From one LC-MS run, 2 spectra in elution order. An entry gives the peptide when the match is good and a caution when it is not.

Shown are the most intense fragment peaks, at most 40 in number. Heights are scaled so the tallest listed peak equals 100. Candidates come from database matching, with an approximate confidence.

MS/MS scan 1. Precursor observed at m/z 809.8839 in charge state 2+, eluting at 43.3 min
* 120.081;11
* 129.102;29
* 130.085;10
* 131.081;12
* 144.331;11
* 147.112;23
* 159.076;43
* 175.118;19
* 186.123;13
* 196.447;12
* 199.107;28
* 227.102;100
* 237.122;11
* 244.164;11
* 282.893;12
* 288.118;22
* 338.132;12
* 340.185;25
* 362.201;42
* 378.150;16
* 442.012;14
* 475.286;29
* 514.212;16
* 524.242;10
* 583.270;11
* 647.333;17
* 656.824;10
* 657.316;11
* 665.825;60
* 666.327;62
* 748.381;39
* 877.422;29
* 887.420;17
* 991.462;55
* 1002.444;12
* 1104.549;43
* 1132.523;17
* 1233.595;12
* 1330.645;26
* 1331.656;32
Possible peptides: unknown
Seems to contain ions of: TGEPEINETGDISQK, charge 2, m/z 809.38; its peaks: y1 = 147.112; b2 = 159.076; b3 = 288.118; y3 = 362.201; y4 = 475.286; b5 = 514.212; y6 = 647.333; y7 = 748.381; y8 = 877.422; y9 = 991.462; y10 = 1104.549; y11 = 1233.595; y12 = 1330.645

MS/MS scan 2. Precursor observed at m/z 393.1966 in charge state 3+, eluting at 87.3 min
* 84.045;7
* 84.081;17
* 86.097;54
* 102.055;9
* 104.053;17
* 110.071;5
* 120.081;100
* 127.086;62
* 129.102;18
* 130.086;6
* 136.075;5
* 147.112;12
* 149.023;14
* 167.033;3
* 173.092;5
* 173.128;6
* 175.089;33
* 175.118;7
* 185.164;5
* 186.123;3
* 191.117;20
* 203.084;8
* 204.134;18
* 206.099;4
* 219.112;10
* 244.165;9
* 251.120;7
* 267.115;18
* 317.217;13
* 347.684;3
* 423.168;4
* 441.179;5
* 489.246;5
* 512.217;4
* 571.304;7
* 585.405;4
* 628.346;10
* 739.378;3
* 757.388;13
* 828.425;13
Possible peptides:
1) EAGYATHMIGK: 0.85
PTMs: none
Protein's organism: Sparus aurata
What each peak is: immonium E-H2O = 84.045; immonium K-NH3 = 84.081; immonium L/I = 86.097; a1 = 102.055; immonium M = 104.053; immonium H = 110.071; y1-H2O = 129.102; y1-NH3 = 130.086; immonium Y = 136.075; y1 = 147.112; a2 = 173.092; y2-H2O = 186.123; y2 = 204.134; y3 = 317.217; y9++ = 489.246

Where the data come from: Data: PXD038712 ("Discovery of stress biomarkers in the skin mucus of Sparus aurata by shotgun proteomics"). The sample was sourced from Sparus aurata. Sample conditions: material: skin mucus; treatment: hypoxia. The digest was prepared with trypsin. Which instrument? Q Exactive.